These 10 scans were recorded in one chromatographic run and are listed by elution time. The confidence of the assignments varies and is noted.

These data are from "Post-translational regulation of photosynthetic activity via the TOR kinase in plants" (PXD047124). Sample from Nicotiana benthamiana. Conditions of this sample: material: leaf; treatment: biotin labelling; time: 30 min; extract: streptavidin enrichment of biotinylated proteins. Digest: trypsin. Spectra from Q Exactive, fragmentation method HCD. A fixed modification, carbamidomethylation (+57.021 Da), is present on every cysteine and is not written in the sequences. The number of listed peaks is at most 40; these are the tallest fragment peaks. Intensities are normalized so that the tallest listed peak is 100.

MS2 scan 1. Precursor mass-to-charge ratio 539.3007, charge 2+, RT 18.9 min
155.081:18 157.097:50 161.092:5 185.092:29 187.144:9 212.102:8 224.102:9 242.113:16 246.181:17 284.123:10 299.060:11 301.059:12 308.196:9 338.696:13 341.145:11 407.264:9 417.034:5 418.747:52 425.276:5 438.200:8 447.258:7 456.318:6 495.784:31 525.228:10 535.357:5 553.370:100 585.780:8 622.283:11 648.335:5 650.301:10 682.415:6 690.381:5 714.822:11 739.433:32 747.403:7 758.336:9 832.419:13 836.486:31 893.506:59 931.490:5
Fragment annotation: y5 553.370, y9 893.506, y8^2+ 418.747, a2 157.097, y7 739.433, y8 836.486, y10^2+ 495.784, b2 185.092, internal PG 155.081, y2 246.181, b3 242.113, b9 832.419, b7 622.283, internal GPGE 341.145, b6 525.228, internal PGE 284.123, b3-H2O 224.102, internal PPL 308.196, internal PPLV 407.264, internal GPG 212.102, internal PGPGE 438.200, y9^2+ 447.258, y6 682.415, y4 456.318, b10 931.490
Potential peptides:
1. SPGPGEPPLVK (prob. 0.75)

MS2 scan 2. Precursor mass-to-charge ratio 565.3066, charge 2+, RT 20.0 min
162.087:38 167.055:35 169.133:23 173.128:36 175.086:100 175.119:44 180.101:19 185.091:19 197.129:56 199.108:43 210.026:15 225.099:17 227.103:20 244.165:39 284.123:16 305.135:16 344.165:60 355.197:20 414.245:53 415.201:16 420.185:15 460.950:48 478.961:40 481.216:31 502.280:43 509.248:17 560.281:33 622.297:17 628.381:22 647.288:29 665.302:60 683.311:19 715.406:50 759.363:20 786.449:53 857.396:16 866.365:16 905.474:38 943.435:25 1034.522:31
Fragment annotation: b3 344.165, b2 197.129, y8 786.449, y4 414.245, y7 715.406, y1 175.119, a2 169.133, y6 628.381, b4 415.201
Potential peptides:
1. [+26.0157]-LGM[+15.9949]ASTIPAAR (prob. 0.90)
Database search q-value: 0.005

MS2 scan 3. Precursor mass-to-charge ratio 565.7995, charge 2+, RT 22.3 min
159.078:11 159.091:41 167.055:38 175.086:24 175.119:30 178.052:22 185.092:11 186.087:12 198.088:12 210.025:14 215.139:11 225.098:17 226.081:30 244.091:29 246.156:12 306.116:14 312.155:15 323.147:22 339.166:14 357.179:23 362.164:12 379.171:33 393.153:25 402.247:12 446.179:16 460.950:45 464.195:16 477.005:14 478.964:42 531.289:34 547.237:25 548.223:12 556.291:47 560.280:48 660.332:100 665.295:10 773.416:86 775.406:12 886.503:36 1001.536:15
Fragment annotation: y5 660.332, y6 773.416, precursor-H2O^2+ 556.291, y7 886.503, y4 531.289, y1 175.119, b2-H2O 226.081, b2 244.091, b3 357.179, y8 1001.536, b3-H2O 339.166, y3 402.247
Potential peptides:
1. QDIIEENIR at M+1 (prob. 0.99)
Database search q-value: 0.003

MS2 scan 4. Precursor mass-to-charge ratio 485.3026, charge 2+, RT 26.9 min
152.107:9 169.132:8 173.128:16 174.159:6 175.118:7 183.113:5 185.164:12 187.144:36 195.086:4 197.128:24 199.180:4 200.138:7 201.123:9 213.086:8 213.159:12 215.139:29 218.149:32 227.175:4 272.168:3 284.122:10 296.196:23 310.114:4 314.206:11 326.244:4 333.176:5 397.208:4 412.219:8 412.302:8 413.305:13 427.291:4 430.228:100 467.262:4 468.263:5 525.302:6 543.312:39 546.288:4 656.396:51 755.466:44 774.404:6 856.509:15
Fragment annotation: y4 430.228, y6 656.396, y7 755.466, y5 543.312, a2 187.144, y2 218.149, b2 215.139, b2-H2O 197.128, b3-H2O 296.196, y8 856.509, internal VL-CO 185.164, internal VL 213.159, b3 314.206, internal PDA 284.122, y2-NH3 201.123, internal PD 213.086, y4-H2O 412.219, y2-H2O 200.138, y5-H2O 525.302, y3 333.176, internal LL 227.175, internal LPDA 397.208, b4 427.291, internal LL-CO 199.180, internal VLL 326.244
Potential peptides:
1. LTVLLPDAK (prob. 0.99)
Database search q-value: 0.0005

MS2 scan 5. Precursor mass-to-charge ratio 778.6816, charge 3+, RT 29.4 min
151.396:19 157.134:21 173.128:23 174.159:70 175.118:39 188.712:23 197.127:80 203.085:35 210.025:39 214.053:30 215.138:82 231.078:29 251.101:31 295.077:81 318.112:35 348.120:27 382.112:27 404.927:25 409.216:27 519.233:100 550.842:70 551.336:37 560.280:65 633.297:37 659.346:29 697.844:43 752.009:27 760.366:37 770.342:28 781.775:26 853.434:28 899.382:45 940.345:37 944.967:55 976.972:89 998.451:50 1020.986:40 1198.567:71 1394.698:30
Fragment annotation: y4 519.233, y17^2+ 976.972, b2 295.077, internal PV 197.127, y10 1198.567, y17-CH4SO^2+ 944.967, y8 998.451, y7 899.382, y12^2+ 697.844, y1 175.118, b8 940.345, y3-NH3^2+ 203.085, y12 1394.698, y6 770.342, b3 382.112
Potential peptides:
1. M[+31.9898]MSPSLM[+15.9949]NPVSLVENHPSCR (prob. 0.20)
2. MM[+31.9898]SPSLM[+15.9949]NPVSLVENHPSCR (prob. 0.15)

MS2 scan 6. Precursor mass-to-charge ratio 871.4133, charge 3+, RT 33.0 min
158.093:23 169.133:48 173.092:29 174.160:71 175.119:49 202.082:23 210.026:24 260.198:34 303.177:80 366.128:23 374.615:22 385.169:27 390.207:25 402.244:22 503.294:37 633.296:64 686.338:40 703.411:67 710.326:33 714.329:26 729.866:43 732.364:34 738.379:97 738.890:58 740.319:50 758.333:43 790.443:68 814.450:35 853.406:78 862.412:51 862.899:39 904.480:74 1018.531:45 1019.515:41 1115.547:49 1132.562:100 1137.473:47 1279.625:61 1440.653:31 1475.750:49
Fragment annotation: y11 1132.562, y14^2+ 738.379, y3 303.177, y9 904.480, y8 790.443, y7 703.411, y12 1279.625, y14 1475.750, y1 175.119, y11-NH3 1115.547, b11 1137.473, y10 1018.531, y14-NH3^2+ 729.866, y5 503.294, y1-NH3 158.093, b2 202.082, y4 402.244
Potential peptides:
1. NSPFCTTNSGAPVFNNNSSLTVGAR (prob. 0.99)
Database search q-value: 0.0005

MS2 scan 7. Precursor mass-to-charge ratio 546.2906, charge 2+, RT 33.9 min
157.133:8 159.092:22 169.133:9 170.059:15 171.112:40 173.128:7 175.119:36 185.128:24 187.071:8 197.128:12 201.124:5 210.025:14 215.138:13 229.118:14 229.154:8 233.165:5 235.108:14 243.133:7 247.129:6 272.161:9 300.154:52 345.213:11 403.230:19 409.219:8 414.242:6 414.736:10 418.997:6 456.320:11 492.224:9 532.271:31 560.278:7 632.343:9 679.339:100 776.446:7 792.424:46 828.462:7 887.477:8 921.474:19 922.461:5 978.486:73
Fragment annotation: y5 679.339, y8 978.486, b3 300.154, y6 792.424, b2 171.112, y1 175.119, y4 532.271, y3 403.230, y7 921.474, internal LD 229.118, internal EI-CO 215.138, a3 272.161, internal GE 187.071, internal EI 243.133, internal LD-CO 201.124
Potential peptides:
1. LGEIFELDR (prob. 0.99)
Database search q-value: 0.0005

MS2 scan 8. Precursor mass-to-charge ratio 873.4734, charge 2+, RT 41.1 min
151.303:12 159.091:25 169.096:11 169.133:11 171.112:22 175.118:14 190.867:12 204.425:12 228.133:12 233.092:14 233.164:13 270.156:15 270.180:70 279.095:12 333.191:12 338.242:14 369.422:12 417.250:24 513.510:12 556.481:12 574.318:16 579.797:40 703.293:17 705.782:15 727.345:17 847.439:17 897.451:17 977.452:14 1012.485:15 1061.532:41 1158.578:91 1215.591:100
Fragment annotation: y13 1215.591, y12 1158.578, b3 270.180, y11 1061.532, y12^2+ 579.797, b4 417.250, b2 171.112, y6 574.318, internal PA 169.096
Potential peptides:
1. GIVFLGPPATSMAALGDK at M+1 (prob. 0.90)
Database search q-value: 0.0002

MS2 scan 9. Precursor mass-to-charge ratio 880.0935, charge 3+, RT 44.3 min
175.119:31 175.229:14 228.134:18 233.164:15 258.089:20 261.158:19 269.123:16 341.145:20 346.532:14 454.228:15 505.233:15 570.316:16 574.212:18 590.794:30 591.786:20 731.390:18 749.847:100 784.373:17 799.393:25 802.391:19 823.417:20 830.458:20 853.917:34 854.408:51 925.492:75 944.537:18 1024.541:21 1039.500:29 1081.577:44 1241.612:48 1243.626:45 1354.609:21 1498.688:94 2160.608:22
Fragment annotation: y12^2+ 749.847, y12 1498.688, y7 925.492, y10 1241.612, y9 1081.577, y1 175.119, b9 1039.500, y13^2+ 799.393, y8 1024.541, internal PC 258.089, b2 261.158, internal VQ 228.134, internal PCCGV 574.212, a2 233.164
Potential peptides:
1. FITSEYAVQVPCCGVYNVNLFR at M+2 (prob. 0.90)
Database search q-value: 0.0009

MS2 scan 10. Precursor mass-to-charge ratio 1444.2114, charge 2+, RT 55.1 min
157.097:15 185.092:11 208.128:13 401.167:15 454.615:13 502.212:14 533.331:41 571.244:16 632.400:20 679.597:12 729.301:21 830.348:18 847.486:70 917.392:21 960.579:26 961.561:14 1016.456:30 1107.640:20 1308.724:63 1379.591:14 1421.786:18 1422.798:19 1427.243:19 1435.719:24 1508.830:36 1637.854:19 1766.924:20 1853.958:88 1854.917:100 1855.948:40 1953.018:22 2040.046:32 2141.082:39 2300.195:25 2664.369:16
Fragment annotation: y17 1853.958, y8 847.486, y12 1308.724, y5 533.331, y20 2141.082, y14 1508.830, y19 2040.046, b11-H2O 1016.456, y9 960.579, precursor-NH3^2+ 1435.719, y18 1953.018, b8-H2O 729.301, b10-H2O 917.392, y6 632.400, y10 1107.640, y16 1766.924, y13 iso1 1422.798, y15 1637.854, b9-H2O 830.348, y13 1421.786, b6-H2O 571.244, b4 401.167, a2 157.097, b14 1379.591, b5 502.212, b2 185.092
Potential peptides:
1. SPSETSSATSVSEESISNFISQVSSLVK (prob. 0.75)